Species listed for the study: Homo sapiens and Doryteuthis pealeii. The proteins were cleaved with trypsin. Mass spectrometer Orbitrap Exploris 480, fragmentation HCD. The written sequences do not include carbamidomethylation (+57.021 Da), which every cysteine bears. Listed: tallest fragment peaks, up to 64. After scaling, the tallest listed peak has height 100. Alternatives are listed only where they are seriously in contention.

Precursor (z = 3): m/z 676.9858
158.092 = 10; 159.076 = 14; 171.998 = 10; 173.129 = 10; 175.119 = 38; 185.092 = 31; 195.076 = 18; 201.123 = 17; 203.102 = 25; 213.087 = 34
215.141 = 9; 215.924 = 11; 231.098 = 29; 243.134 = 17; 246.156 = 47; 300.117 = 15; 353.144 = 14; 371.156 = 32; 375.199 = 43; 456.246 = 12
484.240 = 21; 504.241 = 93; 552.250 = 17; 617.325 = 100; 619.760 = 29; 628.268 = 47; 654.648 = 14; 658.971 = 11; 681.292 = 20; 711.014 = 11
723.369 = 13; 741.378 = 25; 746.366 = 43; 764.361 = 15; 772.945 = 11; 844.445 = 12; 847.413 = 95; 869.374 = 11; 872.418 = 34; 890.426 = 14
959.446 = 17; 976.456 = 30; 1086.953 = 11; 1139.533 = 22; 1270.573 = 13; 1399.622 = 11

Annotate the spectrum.
* 175.119 = y1 +R
* 246.156 = y2 +A
* 375.199 = y3 +E
* 504.241 = y4 +E
* 617.325 = y5 +L
* 746.366 = y6 +E
* 847.413 = y7 +T
* 976.456 = y8 +E
* 1139.533 = y9 +Y
* 1270.573 = y10 +M
* 1399.622 = y11 +E
* 764.361 = y12 2+ +K
* 231.098 = b2 +ET
* 890.426 = b8
* 158.092 = y1-NH3
* 213.087 = b2-H2O
* 300.117 = b3-H2O
* 371.156 = b4-H2O
* 484.240 = b5-H2O
* 741.378 = b7-H2O
* 872.418 = b8-H2O
* 203.102 = a2
* 159.076 = int(SA)
* 215.141 = int(EL-CO)
* 243.134 = int(EL)
* 552.250 = int(KEMY)

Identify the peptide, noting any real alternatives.
ETSAIKEMYETELEEAR [confident, 99%]

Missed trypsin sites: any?
Total missed: 1 (after K6).

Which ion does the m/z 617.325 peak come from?
Identity of m/z 617.325: y5 - the last 5 residues (LEEAR), charge 1+.

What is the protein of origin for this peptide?
60 kDa neurofilament protein (Q01240, Doryteuthis pealeii), residues 138 to 154; number of other genes with the same peptide: 2.